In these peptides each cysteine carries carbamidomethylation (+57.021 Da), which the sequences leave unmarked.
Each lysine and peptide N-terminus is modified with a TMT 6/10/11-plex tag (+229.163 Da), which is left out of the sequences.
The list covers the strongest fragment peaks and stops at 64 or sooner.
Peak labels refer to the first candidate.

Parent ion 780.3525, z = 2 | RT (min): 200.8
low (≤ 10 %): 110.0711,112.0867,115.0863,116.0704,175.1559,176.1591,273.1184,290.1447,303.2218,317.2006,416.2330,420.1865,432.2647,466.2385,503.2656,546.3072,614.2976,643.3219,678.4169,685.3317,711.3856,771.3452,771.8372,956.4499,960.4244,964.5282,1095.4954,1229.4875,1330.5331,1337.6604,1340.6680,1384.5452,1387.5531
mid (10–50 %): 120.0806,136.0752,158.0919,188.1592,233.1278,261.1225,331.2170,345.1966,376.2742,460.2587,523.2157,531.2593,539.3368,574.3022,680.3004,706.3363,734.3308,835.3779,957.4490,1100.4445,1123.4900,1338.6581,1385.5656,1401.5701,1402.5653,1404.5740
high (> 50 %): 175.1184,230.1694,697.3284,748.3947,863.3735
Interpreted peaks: y1 +R at 175.1184, y2 +D at 290.1447, y5 +PYF at 697.3284, y8 +NCE at 1100.4445, y9 +E at 1229.4875, b1 +T at 331.2170, b2 +E at 460.2587, b3 +N at 574.3022, b4 +C at 734.3308, b5 +E at 863.3735, b6 +P at 960.4244, b7 +Y at 1123.4900, y1-NH3 at 158.0919, y2-NH3 at 273.1184, y3-NH3 at 420.1865, y5-NH3 at 680.3004, a1 at 303.2218, a2 at 432.2647, a3 at 546.3072, a4 at 706.3363, a5 at 835.3779, a7 at 1095.4954, precursor-H2O++ at 771.3452, precursor-NH3++ at 771.8372, PY-CO internal at 233.1278, PY internal at 261.1225, PYFD internal at 523.2157, imm R-NH3 at 112.0867, imm F at 120.0806, imm Y at 136.0752, intact tag at 230.1694
Proposed sequence: TENCEPYFDR
Confidence: 0.99
Modified residues: only the fixed ones
Monoisotopic mass: 1558.6925 Da
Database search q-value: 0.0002
Protein match: Cilia- and flagella-associated protein 299 (CHLRE_11g482200v5, A0A2K3D8T3)
Protein positions: 142-151
Protein's organism: Chlamydomonas reinhardtii
Neutral mass: 1558.690 Da
Order taken from the database: none

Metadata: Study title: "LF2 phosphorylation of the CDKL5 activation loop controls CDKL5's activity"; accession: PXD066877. This one is from Chlamydomonas reinhardtii. Flagella proteins separated by SDS-PAGE, in-gel trypsin digestion, TMT 6-plex labelling, high-pH reversed-phase fractionation (8 fractions) or Fe-NTA phosphopeptide enrichment; nanoLC C18 on Q Exactive Plus or Orbitrap Fusion. Recorded for this sample: method: TMT 6-plex, Q Exactive Plus. Peptides were produced with trypsin as the protease. Peptides were fragmented with HCD.